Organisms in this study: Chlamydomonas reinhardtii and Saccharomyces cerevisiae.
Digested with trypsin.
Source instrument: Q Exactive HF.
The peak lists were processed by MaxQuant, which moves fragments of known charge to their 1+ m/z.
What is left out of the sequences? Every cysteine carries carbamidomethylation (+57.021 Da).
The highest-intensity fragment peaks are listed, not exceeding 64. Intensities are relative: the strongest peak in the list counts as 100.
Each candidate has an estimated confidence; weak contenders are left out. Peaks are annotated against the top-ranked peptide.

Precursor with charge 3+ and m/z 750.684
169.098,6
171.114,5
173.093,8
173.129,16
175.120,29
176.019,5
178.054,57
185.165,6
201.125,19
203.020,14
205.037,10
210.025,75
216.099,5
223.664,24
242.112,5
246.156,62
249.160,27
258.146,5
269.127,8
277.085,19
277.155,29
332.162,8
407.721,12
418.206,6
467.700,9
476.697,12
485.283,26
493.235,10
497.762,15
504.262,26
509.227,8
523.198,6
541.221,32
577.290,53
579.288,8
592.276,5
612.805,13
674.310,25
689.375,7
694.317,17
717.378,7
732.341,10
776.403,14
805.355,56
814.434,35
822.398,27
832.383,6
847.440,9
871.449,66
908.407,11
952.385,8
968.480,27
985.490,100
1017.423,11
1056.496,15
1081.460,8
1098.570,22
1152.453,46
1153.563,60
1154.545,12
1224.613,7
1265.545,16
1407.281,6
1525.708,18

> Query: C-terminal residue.
The residue is lysine (K).

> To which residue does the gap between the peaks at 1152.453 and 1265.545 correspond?
The interval measures 113.092 and matches leucine or isoleucine (L/I), residue mass 113.084.

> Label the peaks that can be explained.
mz,ion
504.262,y4
717.378,y6
814.434,y7
407.721,y7²⁺
871.449,y8
985.490,y9
1098.570,y10
173.093,b2
674.310,b6
805.355,b7
952.385,b8
476.697,b8²⁺
541.221,b9²⁺
1152.453,b10
1265.545,b11
258.146,y2-H2O
968.480,y9-NH3
242.112,b3-H2O
467.700,b8-H2O²⁺
269.127,internal NGP

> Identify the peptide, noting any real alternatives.
TASREEMM(ox)EALNGPNVDLEK
How sure: firm, 98%